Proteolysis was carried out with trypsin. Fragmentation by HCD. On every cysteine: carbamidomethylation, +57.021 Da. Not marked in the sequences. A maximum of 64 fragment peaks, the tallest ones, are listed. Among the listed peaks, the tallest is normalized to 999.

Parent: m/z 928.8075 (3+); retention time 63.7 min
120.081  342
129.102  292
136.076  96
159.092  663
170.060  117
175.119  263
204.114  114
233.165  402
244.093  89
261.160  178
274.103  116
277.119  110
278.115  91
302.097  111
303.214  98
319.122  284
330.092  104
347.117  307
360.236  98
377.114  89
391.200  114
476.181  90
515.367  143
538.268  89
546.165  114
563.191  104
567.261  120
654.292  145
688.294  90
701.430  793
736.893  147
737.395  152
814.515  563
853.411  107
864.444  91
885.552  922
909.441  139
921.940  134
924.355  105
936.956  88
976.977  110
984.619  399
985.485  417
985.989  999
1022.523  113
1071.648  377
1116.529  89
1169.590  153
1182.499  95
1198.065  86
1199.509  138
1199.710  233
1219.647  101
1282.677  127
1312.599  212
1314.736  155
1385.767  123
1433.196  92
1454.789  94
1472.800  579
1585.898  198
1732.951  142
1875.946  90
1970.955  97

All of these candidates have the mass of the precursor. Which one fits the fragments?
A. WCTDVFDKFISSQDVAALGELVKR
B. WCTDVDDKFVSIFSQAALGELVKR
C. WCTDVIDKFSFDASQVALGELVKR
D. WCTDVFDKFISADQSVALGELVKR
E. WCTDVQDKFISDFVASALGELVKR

(D)
Ion types: b and y; matched: 17 for A, 9 for B, 12 for C, 20 for D and 9 for E.

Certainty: near certain
Marked peaks: 120.081 = F immonium, 159.092 = W immonium, 175.119 = y(1), 233.165 = internal FI-CO, 244.093 = internal DQ, 261.160 = internal FI, 274.103 = internal SAD, 303.214 = y(2), 319.122 = a(2), 347.117 = b(2), 377.114 = internal CTD, 391.200 = internal FDK, 476.181 = internal CTDV, 515.367 = y(4), 538.268 = internal FDKF, 563.191 = b(4), 701.430 = y(6), 814.515 = y(7), 885.552 = y(8), 924.355 = b(7), 984.619 = y(9), 1071.648 = y(10), 1182.499 = b(9)-NH3, 1199.509 = b(9), 1199.710 = y(11), 1219.647 = y(22)^2, 1312.599 = b(10), 1314.736 = y(12), 1385.767 = y(13), 1454.789 = y(14)-H2O, 1472.800 = y(14), 1585.898 = y(15), 1732.951 = y(16)